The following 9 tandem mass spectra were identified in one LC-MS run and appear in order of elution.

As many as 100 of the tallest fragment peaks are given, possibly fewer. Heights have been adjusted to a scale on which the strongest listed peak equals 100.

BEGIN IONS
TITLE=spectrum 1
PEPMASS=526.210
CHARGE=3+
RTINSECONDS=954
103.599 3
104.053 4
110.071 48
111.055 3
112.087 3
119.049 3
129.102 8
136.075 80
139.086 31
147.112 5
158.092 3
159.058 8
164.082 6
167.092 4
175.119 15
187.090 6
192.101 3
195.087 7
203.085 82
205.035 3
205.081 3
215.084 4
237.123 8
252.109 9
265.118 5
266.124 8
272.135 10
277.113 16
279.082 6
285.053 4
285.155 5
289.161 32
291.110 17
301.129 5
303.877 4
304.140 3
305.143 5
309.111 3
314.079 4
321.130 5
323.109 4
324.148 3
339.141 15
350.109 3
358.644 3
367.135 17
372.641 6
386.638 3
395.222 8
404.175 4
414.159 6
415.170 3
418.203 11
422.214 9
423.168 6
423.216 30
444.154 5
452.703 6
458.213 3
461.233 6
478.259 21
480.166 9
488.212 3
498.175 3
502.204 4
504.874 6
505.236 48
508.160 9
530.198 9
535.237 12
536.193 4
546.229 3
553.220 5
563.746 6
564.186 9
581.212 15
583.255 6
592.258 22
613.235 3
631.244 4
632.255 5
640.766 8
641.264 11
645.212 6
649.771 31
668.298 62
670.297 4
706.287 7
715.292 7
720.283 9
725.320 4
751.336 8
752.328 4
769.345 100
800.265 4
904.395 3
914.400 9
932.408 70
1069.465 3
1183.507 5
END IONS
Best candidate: M(ox)MN(deam)GGHYTYSENR [95%]
Organism: Homo sapiens
Peak assignments:
y_1	175.119
y_2	289.161
y_3	418.203
y_4	505.236
y_5	668.298
y_6	769.345
y_7	932.408
y_8	1069.465
y_8 2+	535.237
y_9 2+	563.746
y_10	1183.507
y_10 2+	592.258
y_11 2+	649.771
y_12 2+	715.292
b_2	279.082
b_6	645.212
b_6 2+	323.109
y_1-NH3	158.092
y_2-NH3	272.135
y_4-NH3	488.212
y_6-H2O	751.336
y_7-H2O	914.400
y_10-H2O 2+	583.255
y_11-H2O 2+	640.766
y_11-NH3 2+	641.264
y_12-H2O 2+	706.287
b_2-CH4SO	215.084
b_5-CH4SO	444.154
b_6-CH4SO	581.212
prec-CH4SO 3+	504.874
internal-GH-CO	167.092
internal-GH	195.087
internal-YT-CO	237.123
internal-GGH	252.109
internal-YT	265.118
internal-HY	301.129
internal-N(deam)GGH	367.135
internal-GGHY	415.170
imm M	104.053
imm H	110.071
imm R-NH3	112.087
imm Y	136.075

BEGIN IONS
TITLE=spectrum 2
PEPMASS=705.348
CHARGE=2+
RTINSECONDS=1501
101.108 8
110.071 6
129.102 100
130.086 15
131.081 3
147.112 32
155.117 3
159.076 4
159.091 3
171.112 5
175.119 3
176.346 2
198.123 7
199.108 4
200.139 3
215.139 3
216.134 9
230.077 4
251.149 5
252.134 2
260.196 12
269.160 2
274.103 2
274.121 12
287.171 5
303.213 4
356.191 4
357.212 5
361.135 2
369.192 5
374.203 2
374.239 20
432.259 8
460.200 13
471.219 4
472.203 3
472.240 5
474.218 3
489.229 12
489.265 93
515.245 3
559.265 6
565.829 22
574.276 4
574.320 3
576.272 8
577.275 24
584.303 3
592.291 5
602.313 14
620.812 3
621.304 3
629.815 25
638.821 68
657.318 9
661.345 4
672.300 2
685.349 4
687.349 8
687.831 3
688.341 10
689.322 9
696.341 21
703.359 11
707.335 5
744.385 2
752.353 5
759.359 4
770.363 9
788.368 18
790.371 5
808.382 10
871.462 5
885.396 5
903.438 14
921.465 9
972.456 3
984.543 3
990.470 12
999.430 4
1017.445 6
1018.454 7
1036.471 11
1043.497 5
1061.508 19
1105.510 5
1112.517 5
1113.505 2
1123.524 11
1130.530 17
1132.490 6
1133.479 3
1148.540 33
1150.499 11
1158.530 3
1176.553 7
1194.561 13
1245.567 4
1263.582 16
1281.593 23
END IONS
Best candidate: KSASDLTW(diox)DNLK [90%]
Organism: Homo sapiens
Peak assignments:
y_1	147.112
y_2	260.196
y_3	374.239
y_4	489.265
y_5	707.335
y_6	808.382
y_7	921.465
y_9	1123.524
y_10	1194.561
y_11	1281.593
b_2	216.134
b_3	287.171
b_4	374.203
b_5	489.229
b_6	602.313
b_7	703.359
b_10	1150.499
b_11	1263.582
y_1-H2O	129.102
y_1-NH3	130.086
y_3-NH3	357.212
y_4-NH3	472.240
y_5-H2O	689.322
y_6-H2O	790.371
y_9-H2O	1105.510
y_10-H2O	1176.553
b_2-H2O	198.123
b_2-NH3	199.108
b_3-H2O	269.160
b_4-H2O	356.191
b_5-H2O	471.219
b_5-NH3	472.203
b_6-H2O	584.303
b_7-H2O	685.349
b_9-H2O	1018.454
b_10-H2O	1132.490
b_10-NH3	1133.479
b_11-H2O	1245.567
a_1	101.108
a_6	574.320
prec-H2O 2+	696.341
internal-SA-CO	131.081
internal-SA	159.076
internal-LT	215.139
internal-DN	230.077
internal-ASD	274.103
internal-SASD	361.135
imm W	159.091

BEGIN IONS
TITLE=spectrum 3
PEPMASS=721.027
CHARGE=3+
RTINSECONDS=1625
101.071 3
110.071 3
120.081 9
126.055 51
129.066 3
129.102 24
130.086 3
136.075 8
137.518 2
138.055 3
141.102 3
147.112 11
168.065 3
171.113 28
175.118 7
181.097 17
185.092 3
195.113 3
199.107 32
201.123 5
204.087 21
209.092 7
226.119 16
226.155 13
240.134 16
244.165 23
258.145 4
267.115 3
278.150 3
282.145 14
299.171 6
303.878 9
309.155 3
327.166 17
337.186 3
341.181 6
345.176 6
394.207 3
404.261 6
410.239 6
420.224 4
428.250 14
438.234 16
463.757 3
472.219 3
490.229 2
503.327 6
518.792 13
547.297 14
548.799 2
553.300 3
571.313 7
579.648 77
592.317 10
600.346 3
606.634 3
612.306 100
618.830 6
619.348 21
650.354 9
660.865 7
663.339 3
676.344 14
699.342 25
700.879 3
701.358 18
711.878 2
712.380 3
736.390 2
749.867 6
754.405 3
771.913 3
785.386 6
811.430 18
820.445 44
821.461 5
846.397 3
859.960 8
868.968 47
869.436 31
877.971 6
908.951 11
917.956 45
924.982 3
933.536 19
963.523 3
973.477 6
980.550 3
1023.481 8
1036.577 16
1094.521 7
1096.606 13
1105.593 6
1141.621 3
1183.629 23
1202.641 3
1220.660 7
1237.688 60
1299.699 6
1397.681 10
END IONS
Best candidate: GAPTPPAATPPS(ph)PKGGPATPSPK [95%]
Organism: Homo sapiens
Peak assignments:
y_1	147.112
y_2	244.165
y_4	428.250
y_8	754.405
y_9	811.430
y_11	1036.577
y_11 2+	518.792
y_14	1397.681
y_14 2+	699.342
y_15 2+	749.867
y_16 2+	785.386
y_18 2+	869.436
y_19 2+	917.956
b_2	129.066
b_3	226.119
b_4	327.166
b_8	663.339
y_1-H2O	129.102
y_1-NH3	130.086
y_2-H2O	226.155
y_4-H2O	410.239
y_12-H3PO4	1105.593
y_12-H3PO4 2+	553.300
y_13-H3PO4	1202.641
y_14-H3PO4	1299.699
y_14-H3PO4 2+	650.354
y_15-H3PO4 2+	700.879
y_17-H3PO4 2+	771.913
y_18-H3PO4 2+	820.445
y_19-H3PO4 2+	868.968
y_19-H2O 2+	908.951
b_4-H2O	309.155
a_2	101.071
a_4	299.171
internal-PAA	240.134
internal-PSP	282.145
internal-PPAA	337.186
internal-PAAT	341.181
internal-PPAAT	438.234

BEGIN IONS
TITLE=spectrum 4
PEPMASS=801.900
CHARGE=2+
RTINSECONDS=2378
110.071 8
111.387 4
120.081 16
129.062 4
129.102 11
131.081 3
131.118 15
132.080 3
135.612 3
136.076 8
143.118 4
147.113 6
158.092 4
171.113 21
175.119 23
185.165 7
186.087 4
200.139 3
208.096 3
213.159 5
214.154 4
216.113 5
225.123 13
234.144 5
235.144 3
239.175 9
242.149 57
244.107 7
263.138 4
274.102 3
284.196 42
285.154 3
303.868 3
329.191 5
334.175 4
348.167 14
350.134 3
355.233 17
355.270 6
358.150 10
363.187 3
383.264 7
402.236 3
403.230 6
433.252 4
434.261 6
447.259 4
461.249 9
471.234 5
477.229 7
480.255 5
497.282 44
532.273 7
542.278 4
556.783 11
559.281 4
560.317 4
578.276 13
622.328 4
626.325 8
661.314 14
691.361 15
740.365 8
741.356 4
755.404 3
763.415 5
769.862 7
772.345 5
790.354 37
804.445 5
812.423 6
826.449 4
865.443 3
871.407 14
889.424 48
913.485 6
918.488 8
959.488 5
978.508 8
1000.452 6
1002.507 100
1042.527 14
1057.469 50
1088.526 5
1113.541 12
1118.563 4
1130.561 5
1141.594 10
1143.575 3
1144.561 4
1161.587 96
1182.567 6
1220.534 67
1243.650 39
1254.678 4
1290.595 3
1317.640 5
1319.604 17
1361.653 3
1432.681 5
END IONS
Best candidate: VALVYGQ(deam)MNEPPGAR [99%]
Organism: Homo sapiens
Peak assignments:
y_1	175.119
y_5	497.282
y_6	626.325
y_7	740.365
y_8	871.407
y_9	1000.452
y_10	1057.469
y_11	1220.534
y_12	1319.604
y_13	1432.681
b_2	171.113
b_3	284.196
b_4	383.264
y_1-NH3	158.092
y_5-NH3	480.255
a_2	143.118
a_4	355.270
internal-YGQ(deam)	350.134
internal-ALVY	447.259
imm Y	136.076

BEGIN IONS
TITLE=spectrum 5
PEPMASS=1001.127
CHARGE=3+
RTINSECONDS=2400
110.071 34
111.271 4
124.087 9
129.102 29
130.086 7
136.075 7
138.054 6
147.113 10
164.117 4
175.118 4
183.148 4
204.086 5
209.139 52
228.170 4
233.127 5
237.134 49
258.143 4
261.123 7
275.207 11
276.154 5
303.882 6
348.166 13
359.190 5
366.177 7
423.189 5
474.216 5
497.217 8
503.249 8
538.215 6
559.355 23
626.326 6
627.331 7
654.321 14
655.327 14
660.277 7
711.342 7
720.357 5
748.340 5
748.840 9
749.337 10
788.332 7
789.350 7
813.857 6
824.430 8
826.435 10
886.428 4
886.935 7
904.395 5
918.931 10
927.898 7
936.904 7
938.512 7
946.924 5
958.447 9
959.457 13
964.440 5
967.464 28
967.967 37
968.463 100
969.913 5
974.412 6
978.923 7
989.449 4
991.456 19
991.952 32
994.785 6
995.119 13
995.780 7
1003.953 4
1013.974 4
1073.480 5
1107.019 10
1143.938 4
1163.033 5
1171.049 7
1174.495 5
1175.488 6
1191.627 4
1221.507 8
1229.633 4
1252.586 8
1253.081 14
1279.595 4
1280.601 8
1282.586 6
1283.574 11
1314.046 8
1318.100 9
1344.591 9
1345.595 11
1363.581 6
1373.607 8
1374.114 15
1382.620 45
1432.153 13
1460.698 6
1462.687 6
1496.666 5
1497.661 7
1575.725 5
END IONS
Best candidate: HVEMYQWVETEESREYTEDGQVKK as its M+1 isotope [99%]
Organism: Homo sapiens
Peak assignments:
y_1	147.113
y_2	275.207
y_5	559.355
y_12 2+	720.357
y_16 2+	964.440
y_17 2+	1013.974
y_18 2+	1107.019
y_19 2+	1171.049
y_20 2+	1252.586
y_21 2+	1318.100
y_22 2+	1382.620
y_23 2+	1432.153
b_2	237.134
b_3	366.177
b_4	497.217
b_5	660.277
b_6	788.332
b_7	974.412
b_8	1073.480
b_19 2+	1221.507
b_21 2+	1314.046
b_22 2+	1363.581
y_1-H2O	129.102
y_1-NH3	130.086
y_22-H2O 2+	1373.607
y_22-NH3 2+	1374.114
b_3-H2O	348.166
a_2	209.139
prec-H2O 3+	994.785
prec-NH3 3+	995.119
imm H	110.071
imm Y	136.075
y_20 2+ 13C	1253.081

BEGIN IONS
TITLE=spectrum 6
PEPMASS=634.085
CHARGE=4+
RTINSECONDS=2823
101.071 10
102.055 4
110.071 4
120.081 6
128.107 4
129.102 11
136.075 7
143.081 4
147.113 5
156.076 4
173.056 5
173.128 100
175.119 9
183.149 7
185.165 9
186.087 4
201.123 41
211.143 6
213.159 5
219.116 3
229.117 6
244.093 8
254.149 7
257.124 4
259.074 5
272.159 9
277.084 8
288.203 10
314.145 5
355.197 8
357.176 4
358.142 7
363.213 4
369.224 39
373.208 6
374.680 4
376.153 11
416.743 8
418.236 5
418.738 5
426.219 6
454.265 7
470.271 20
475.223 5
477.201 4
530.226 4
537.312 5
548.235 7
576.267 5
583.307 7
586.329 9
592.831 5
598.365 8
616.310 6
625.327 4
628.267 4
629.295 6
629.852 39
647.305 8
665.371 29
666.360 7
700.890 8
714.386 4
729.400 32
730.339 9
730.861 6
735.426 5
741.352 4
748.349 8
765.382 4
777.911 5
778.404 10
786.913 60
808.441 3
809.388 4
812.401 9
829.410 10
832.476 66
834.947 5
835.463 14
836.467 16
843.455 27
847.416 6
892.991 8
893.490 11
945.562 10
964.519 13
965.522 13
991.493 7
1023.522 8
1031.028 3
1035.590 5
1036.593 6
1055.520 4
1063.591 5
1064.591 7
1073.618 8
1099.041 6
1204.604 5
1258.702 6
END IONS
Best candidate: SIATVEM(ox)VIDGAAGQQLPHKTPPR as its M+1 isotope [99%]
Organism: Homo sapiens
Peak assignments:
y_1	175.119
y_3	369.224
y_4	470.271
y_5	598.365
y_6	735.426
y_7	832.476
y_7 2+	416.743
y_8	945.562
y_9	1073.618
y_9 2+	537.312
y_11	1258.702
y_11 2+	629.852
y_12 2+	665.371
y_13 2+	700.890
y_14 2+	729.400
y_15 2+	786.913
y_16 2+	843.455
y_17 2+	892.991
y_19 2+	1031.028
b_2	201.123
b_3	272.159
b_4	373.208
b_7	748.349
b_8	847.416
y_10-NH3 2+	592.831
y_15-H2O 2+	777.911
y_15-NH3 2+	778.404
y_16-NH3 2+	834.947
b_3-H2O	254.149
b_4-H2O	355.197
b_5-H2O	454.265
b_6-H2O	583.307
b_7-H2O	730.339
b_8-H2O	829.410
b_20-NH3 2+	1023.522
a_2	173.128
internal-AA	143.081
internal-DG	173.056
internal-LP-CO	183.149
internal-VI-CO	185.165
internal-GQ	186.087
internal-LP	211.143
internal-VI	213.159
internal-VE	229.117
internal-DGA	244.093
internal-QQ	257.124
internal-EM(ox)-H2O	259.074
internal-EM(ox)	277.084
internal-GQQ	314.145
internal-IDGA	357.176
internal-VEM(ox)-H2O	358.142
internal-PHK	363.213
internal-VEM(ox)	376.153
internal-VEM(ox)V	475.223
internal-TVEM(ox)	477.201
imm Q	101.071
imm E	102.055
imm H	110.071
y_17 2+ 13C	893.490

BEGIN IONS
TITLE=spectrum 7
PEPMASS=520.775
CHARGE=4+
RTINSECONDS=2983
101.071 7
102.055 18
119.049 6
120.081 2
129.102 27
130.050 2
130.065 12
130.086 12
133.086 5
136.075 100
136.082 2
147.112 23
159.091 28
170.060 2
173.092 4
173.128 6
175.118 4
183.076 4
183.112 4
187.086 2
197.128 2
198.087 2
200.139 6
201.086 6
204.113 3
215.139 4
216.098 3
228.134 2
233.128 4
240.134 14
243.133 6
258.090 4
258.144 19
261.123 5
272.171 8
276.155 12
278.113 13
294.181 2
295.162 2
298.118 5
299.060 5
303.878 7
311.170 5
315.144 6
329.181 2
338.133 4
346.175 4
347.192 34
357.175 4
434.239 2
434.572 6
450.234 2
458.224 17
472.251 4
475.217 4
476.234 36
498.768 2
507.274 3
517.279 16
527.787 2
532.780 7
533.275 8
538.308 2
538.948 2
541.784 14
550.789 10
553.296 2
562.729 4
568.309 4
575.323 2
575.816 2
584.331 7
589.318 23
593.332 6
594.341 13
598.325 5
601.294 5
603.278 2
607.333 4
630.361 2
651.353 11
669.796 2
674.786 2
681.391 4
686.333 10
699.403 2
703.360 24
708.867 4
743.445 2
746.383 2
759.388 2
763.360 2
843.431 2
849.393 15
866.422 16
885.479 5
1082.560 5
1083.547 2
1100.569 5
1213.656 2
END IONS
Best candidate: EKAKELWQSIYNLEAEK as its M+1 isotope [99%]
Organism: Homo sapiens
Peak assignments:
y_1	147.112
y_2	276.155
y_3	347.192
y_4	476.234
y_5	589.318
y_5 2+	295.162
y_6	703.360
y_7	866.422
b_2	258.144
b_3	329.181
b_6	699.403
b_7	885.479
b_8 2+	507.274
b_9	1100.569
b_9 2+	550.789
b_10	1213.656
b_10 2+	607.333
y_1-H2O	129.102
y_1-NH3	130.086
y_4-H2O	458.224
y_6-NH3	686.333
y_7-NH3	849.393
b_2-H2O	240.134
b_3-H2O	311.170
b_5-H2O	568.309
b_6-H2O	681.391
b_7-H2O 2+	434.239
b_9-H2O	1082.560
b_9-NH3	1083.547
b_9-H2O 2+	541.784
b_10-H2O 2+	598.325
a_1	102.055
internal-EA-CO	173.092
internal-EA-H2O	183.076
internal-QS-H2O	198.087
internal-KA	200.139
internal-EA	201.086
internal-EL-CO	215.139
internal-QS	216.098
internal-NL	228.134
internal-EL	243.133
internal-YN	278.113
internal-WQ	315.144
internal-NLE	357.175
imm Q	101.071
imm Y	136.075
imm W	159.091

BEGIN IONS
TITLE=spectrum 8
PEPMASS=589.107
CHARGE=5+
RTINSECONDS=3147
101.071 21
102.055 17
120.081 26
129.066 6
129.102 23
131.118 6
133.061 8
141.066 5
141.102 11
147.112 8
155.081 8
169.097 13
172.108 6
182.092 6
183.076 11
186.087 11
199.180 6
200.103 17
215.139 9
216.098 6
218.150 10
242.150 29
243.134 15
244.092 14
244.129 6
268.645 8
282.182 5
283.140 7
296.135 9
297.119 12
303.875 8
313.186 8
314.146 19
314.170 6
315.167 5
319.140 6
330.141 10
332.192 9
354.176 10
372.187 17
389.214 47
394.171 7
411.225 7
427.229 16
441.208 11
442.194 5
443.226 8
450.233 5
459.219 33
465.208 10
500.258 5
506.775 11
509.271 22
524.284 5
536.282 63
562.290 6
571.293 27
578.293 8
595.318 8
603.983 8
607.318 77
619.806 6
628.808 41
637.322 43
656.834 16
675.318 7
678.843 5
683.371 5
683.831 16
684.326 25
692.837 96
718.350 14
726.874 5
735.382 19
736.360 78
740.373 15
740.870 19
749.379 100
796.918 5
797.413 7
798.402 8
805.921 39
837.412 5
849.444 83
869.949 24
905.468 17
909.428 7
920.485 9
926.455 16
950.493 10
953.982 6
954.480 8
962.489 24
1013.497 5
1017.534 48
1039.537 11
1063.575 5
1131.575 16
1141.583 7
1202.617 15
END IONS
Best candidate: KDQSPGKGTLEDQIIQANPALEAFGNAK as its M+1 isotope [99%]
Organism: Homo sapiens
Peak assignments:
y_1	147.112
y_2	218.150
y_3	332.192
y_4	389.214
y_5	536.282
y_5 2+	268.645
y_6	607.318
y_7	736.360
y_8	849.444
y_9	920.485
y_10	1017.534
y_10 2+	509.271
y_11	1131.575
y_12	1202.617
b_2	244.129
b_3	372.187
b_4	459.219
b_8	798.402
b_9 2+	450.233
b_10 2+	506.775
b_11	1141.583
b_11 2+	571.293
b_12 2+	628.808
b_13 2+	692.837
b_14 2+	749.379
b_15 2+	805.921
b_16 2+	869.949
b_17 2+	905.468
b_17 3+	603.983
b_18 2+	962.489
y_1-H2O	129.102
y_3-NH3	315.167
y_7-H2O	718.350
y_13-H2O 2+	656.834
b_3-H2O	354.176
b_4-H2O	441.208
b_4-NH3	442.194
b_11-H2O 2+	562.290
b_12-H2O 2+	619.806
b_13-H2O 2+	683.831
b_13-NH3 2+	684.326
b_14-H2O 2+	740.373
b_14-NH3 2+	740.870
b_15-H2O 2+	796.918
b_15-NH3 2+	797.413
b_18-NH3 2+	953.982
internal-PA-CO	141.102
internal-PG	155.081
internal-PA	169.097
internal-QA-CO	172.108
internal-AN	186.087
internal-QA	200.103
internal-TL	215.139
internal-QS	216.098
internal-QI	242.150
internal-LE	243.134
internal-DQ	244.092
internal-PAL	282.182
internal-ANP	283.140
internal-IQA	313.186
internal-QAN	314.146
internal-ALE	314.170
internal-FGN	319.140
internal-PALE	411.225
internal-IQAN	427.229
imm Q	101.071
imm E	102.055
imm F	120.081
b_18-NH3 2+ 13C	954.480

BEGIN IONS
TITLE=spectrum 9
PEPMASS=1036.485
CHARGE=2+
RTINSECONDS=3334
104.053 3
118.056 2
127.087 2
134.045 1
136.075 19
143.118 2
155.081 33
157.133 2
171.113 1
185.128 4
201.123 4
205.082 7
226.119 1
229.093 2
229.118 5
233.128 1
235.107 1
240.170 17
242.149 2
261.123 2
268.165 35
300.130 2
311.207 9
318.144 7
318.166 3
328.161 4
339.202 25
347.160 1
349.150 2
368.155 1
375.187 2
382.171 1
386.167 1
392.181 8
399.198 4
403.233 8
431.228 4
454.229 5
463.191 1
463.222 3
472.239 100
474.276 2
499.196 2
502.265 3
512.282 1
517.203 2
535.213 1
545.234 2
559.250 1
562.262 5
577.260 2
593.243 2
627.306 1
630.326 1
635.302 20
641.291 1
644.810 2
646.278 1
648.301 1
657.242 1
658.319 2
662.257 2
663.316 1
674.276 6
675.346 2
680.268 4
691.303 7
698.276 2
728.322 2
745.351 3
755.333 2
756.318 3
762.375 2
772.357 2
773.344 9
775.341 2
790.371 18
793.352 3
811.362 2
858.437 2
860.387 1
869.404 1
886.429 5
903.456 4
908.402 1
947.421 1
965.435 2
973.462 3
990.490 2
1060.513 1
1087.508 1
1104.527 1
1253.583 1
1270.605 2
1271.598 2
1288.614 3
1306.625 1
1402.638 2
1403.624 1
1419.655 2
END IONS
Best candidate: DLYANNVLSGGTTMYPGIAD [99%]
Peak assignments:
y_1	134.045
y_2	205.082
y_3	318.166
y_4	375.187
y_5	472.239
y_6	635.302
b_2	229.118
b_3	392.181
b_4	463.222
b_5	577.260
b_6	691.303
b_7	790.371
b_8	903.456
b_9	990.490
b_11	1104.527
b_13	1306.625
y_5-H2O	454.229
b_5-H2O	559.250
b_6-NH3	674.276
b_7-H2O	772.357
b_7-NH3	773.344
b_8-NH3	886.429
b_9-NH3	973.462
b_11-NH3	1087.508
b_13-H2O	1288.614
b_14-H2O	1419.655
a_2	201.123
a_7	762.375
internal-PG-CO	127.087
internal-GI-CO	143.118
internal-PG	155.081
internal-IA-CO	157.133
internal-GI	171.113
internal-IA	185.128
internal-NN	229.093
internal-YP-CO	233.128
internal-YA	235.107
internal-GIA	242.149
internal-YP	261.123
internal-PGI	268.165
internal-ANN	300.130
internal-YPG	318.144
internal-NNV	328.161
internal-PGIA	339.202
internal-YAN	349.150
internal-ANNV	399.198
internal-YPGI	431.228
internal-YANN	463.191
imm M	104.053
imm Y	136.075

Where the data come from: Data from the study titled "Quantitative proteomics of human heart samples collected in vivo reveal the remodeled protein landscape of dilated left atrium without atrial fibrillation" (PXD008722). The sample originates from Homo sapiens. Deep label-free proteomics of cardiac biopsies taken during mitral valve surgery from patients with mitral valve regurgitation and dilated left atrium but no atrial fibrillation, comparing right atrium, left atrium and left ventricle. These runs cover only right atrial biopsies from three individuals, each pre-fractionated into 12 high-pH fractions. The proteins underwent trypsin digestion. Recorded with HCD fragmentation (instrument: Q Exactive).